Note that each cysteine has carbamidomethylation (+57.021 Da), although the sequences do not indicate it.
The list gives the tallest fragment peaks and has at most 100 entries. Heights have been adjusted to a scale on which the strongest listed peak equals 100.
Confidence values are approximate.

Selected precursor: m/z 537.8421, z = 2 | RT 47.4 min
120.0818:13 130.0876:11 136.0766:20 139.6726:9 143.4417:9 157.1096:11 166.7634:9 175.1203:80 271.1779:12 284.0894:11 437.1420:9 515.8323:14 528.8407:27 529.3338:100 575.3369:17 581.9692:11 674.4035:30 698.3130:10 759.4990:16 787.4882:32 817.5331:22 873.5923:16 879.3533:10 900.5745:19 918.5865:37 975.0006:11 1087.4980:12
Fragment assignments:
175.1203  y1
817.5331  y7
918.5865  y8
575.3369  b5
674.4035  b6
787.4882  b7
900.5745  b8
157.1096  y1-18
271.1779  y2-17
759.4990  a7
528.8407  precursor-18^2
529.3338  precursor-17^2
120.0818  immonium F
Possible identities: {"RTLGFVLLR": 0.99}
PTMs: none; Elemental formula: C50H87N15O11; Cleavages seen: 6 of 8; Protein: Sm protein B (LOC113493298, A0A7E5VFK0); Protein positions: 65-73; Observed mass: 1073.670 Da

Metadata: Biological source: Trichoplusia ni. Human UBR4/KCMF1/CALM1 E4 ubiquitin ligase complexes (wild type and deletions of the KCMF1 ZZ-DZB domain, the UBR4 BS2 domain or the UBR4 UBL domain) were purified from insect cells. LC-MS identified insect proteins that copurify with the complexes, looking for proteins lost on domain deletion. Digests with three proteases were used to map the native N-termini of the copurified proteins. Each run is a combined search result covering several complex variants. Recorded for this sample: strain: High Five cells; material: purified recombinant human UBR4/KCMF1/CALM1 complex with copurified insect proteins; extract: HisTrap affinity and size-exclusion purification. Digest: trypsin. Spectra were acquired by HCD fragmentation; the instrument was Orbitrap Exploris 480.